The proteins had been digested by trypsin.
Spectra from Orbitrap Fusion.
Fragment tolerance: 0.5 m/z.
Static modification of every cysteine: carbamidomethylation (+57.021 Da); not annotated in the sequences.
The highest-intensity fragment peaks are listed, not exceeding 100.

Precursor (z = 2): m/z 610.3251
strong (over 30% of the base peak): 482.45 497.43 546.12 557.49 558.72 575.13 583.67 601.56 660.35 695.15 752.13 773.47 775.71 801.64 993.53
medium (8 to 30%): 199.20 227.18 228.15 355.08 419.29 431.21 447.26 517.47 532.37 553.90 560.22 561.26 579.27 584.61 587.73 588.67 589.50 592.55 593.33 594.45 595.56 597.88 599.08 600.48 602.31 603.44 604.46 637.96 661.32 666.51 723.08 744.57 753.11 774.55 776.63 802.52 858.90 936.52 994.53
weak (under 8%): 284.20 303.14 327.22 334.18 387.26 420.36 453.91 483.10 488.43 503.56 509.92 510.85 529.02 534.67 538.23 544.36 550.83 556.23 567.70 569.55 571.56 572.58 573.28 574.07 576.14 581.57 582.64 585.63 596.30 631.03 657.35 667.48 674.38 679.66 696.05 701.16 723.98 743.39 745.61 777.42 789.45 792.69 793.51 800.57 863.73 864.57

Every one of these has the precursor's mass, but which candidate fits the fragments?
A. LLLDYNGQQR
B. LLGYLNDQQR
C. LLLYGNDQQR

Answer: B

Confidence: 99%
Assigned peaks: 303.14 = y2, 431.21 = y3, 546.12 = y4, 660.35 = y5, 773.47 = y6, 387.26 = y6^2+, 936.52 = y7, 993.53 = y8, 497.43 = y8^2+, 553.90 = y9^2+, 227.18 = b2, 284.20 = b3, 447.26 = b4, 674.38 = b6, 789.45 = b7, 657.35 = b6-NH3, 199.20 = a2, 419.29 = a4, 532.37 = a5, 601.56 = precursor-H2O^2+, 661.32 = y5 isotope, 774.55 = y6 isotope, 994.53 = y8 isotope